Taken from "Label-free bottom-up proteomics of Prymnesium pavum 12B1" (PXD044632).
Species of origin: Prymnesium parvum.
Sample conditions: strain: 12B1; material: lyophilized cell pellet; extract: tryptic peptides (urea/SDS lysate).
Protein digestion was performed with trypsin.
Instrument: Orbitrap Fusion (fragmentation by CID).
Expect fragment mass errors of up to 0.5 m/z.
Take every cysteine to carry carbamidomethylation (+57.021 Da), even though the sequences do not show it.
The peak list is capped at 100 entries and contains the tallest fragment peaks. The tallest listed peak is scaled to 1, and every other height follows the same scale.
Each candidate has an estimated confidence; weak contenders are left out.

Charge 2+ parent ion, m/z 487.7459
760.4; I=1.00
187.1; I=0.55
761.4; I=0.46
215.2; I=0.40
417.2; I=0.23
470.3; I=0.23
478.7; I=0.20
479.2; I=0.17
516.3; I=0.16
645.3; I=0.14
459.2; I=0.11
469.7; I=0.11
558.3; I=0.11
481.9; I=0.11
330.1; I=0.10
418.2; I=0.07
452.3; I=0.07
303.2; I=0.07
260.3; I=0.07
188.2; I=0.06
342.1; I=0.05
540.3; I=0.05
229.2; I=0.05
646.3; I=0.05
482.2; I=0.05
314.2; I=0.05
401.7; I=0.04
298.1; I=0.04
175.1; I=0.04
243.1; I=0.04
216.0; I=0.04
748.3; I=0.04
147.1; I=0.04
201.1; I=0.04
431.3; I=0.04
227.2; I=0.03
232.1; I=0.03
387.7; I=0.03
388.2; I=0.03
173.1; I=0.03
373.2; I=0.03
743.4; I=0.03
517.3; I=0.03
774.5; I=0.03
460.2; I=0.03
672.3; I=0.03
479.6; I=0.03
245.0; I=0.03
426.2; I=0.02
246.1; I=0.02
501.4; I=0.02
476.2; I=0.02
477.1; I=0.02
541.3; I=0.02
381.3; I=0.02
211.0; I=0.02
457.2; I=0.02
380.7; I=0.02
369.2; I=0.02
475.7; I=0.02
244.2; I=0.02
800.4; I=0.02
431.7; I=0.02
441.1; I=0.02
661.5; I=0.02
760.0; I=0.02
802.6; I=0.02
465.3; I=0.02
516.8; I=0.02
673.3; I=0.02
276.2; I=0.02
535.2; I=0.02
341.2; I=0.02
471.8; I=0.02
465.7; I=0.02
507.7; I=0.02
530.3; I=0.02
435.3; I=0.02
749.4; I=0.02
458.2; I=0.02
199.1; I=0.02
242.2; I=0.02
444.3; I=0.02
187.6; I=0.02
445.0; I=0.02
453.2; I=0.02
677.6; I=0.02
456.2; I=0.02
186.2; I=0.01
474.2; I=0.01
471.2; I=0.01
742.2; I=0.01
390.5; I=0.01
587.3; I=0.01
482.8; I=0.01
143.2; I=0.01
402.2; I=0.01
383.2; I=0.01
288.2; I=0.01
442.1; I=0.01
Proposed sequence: TLDEVNAGR (prob. 99%)
PTMs: none | Theoretical neutral mass: 973.4829 Da | Precursor mass error: -5.8 ppm | Bonds covered: 7 of 8 | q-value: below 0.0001 | Source protein: Homoserine dehydrogenase (AB1Y20_001378, A0AB34KCE0) | Position in protein: 158-166 | Protein's organism: Prymnesium parvum | Neutral mass: 973.477 Da
Identified fragments: 175.1 -> y1 | 187.1 -> a2 | 215.2 -> b2 | 232.1 -> y2 | 303.2 -> y3 | 330.1 -> b3 | 417.2 -> y4 | 418.2 -> y4 M+1 | 459.2 -> b4 | 460.2 -> b4 M+1 | 478.7 -> precursor-H2O^2+ | 516.3 -> y5 | 540.3 -> b5-H2O | 541.3 -> b5-H2O M+1 | 558.3 -> b5 | 645.3 -> y6 | 646.3 -> y6 M+1 | 672.3 -> b6 | 760.4 -> y7 | 761.4 -> y7 M+1 | 800.4 -> b8